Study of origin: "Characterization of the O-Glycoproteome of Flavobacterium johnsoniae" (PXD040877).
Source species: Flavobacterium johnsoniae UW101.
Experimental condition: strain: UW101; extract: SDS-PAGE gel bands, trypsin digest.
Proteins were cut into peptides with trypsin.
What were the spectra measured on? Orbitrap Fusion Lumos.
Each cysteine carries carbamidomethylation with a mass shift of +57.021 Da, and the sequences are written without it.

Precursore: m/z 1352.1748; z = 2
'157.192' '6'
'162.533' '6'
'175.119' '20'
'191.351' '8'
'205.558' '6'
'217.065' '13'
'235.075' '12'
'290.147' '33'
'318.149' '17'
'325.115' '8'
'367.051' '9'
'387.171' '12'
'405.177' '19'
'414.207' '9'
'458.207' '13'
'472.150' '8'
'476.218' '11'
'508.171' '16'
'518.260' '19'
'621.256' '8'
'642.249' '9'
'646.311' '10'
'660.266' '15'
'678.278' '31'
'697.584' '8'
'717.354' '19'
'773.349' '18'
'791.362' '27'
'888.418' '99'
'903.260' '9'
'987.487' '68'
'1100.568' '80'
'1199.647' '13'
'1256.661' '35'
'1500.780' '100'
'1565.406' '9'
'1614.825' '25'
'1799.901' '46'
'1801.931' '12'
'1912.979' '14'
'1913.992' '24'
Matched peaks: 1500.780 = y14, 888.418 = y8, 1100.568 = y10, 987.487 = y9, 1799.901 = y17, 1256.661 = y12, 290.147 = y2, 678.278 = b7, 791.362 = b8, 1614.825 = y15, 1913.992 = y18 isotope, 175.119 = y1, 717.354 = y6, 518.260 = y4, 405.177 = b4, 773.349 = b8-H2O, 318.149 = b3, 660.266 = b7-H2O, 1912.979 = y18, 1199.647 = y11, 217.065 = internal-M(ox)S-H2O, 458.207 = b5-H2O, 235.075 = internal-M(ox)S, 387.171 = b4-H2O, 476.218 = b5, 646.311 = y5
Sequences that fit:
#1 AVM(ox)SASDILGQNPFGVIVGNAQLDDR: 99%
Mods: oxidation on M3; Chemical formula: C115H187N33O40S; Intensity explained: 86%; Bond coverage: 18 of 25; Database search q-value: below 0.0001; From protein: Hypothetical lipoprotein (Fjoh_4803, A5FAG0); Protein positions: 292-317; Taxon: Flavobacterium johnsoniae; Order not shown by the fragments: A1-M3, S6-D7, G10-Q11, P13-F14, G19-N20, L23-D24